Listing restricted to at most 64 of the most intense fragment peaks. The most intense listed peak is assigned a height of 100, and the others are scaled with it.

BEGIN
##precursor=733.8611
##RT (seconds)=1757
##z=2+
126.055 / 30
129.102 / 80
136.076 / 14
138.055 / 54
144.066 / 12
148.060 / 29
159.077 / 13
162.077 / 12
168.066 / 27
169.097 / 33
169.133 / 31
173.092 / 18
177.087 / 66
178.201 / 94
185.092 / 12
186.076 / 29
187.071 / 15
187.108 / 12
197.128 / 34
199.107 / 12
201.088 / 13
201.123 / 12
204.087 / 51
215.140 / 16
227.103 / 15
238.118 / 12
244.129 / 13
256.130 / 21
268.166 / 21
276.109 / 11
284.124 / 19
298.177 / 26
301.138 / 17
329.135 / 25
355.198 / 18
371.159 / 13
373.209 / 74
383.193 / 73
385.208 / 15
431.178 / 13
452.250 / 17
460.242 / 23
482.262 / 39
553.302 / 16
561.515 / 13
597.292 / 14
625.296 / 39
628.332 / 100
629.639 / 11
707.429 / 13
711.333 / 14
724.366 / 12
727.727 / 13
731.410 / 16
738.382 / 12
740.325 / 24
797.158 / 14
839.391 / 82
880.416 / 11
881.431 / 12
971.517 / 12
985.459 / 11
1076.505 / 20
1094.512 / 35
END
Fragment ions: [(177.087, "y2 +TG"), (373.209, "y4 +PV"), (460.242, "y5 +S"), (628.332, "y7 +PA"), (985.459, "y11"), (383.193, "b4"), (482.262, "b5 +V"), (597.292, "b6 +D"), (711.333, "b8 +GG"), (839.391, "b9 +Q"), (1094.512, "b12 +PAS"), (159.077, "y2-H2O"), (355.198, "y4-H2O"), (738.382, "y8-H2O"), (1076.505, "b12-H2O"), (187.108, "a2"), (238.118, "int PAS-H2O"), (256.130, "int PAS"), (268.166, "int PAV"), (284.124, "int DPA"), (298.177, "int PVT"), (385.208, "int SPVT"), (452.250, "int PASPV"), (553.302, "int PASPVT")]
Ranking:
* VDPAVDGGQPASPVTG, 0.99
Mods: none; Formula: C62H99N17O24; Calculated monoisotopic mass: 1465.7049 Da; Error: +1.9 ppm; Explained intensity: 45%; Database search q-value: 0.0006; Protein: Vacuolar protein sorting-associated protein 11 homolog (LOC112277570, A0A2K1IDX1)

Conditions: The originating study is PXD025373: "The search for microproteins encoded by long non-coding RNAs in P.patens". organism=Physcomitrium patens. Endogenous peptide extraction as described previously; LC-MS/MS on a Q Exactive HF. The sample: material: gametophore; extract: endogenous peptides. Enzyme field: none; sample not digested. How were the spectra acquired? On Q Exactive HF, using HCD.